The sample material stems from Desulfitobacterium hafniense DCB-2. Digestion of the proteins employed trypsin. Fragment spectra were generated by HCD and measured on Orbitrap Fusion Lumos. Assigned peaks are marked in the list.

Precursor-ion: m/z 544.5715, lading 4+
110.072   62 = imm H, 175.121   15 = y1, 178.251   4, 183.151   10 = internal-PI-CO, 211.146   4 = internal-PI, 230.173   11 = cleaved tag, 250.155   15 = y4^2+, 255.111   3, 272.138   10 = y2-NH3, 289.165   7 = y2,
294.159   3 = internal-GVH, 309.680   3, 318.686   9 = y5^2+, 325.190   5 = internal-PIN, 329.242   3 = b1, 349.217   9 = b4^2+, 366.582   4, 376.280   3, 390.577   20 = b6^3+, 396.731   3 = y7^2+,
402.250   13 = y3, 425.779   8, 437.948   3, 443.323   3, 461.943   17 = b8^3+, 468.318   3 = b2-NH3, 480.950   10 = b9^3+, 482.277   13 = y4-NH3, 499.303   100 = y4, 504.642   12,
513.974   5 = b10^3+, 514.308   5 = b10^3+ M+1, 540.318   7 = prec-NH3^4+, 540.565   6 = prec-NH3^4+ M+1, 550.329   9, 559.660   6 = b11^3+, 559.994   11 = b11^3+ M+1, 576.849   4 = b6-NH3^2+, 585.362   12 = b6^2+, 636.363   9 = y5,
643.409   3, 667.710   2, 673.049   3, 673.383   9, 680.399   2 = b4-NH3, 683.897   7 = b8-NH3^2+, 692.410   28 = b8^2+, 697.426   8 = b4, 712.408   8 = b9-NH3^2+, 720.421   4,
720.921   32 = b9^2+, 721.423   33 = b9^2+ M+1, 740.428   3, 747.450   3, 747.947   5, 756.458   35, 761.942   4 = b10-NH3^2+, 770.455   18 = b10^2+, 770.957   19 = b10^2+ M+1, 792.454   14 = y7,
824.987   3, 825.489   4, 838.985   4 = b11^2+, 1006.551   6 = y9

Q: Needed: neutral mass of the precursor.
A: 2174.257 Da, calculated as (m/z − 1.00728) × 4.

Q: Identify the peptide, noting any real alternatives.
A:
* [+229.1629]-VRPDK[+229.1629]DVDGVHPINR, probability 0.99

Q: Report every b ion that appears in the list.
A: b1, b4, b6, b8, b9, b10 and b11.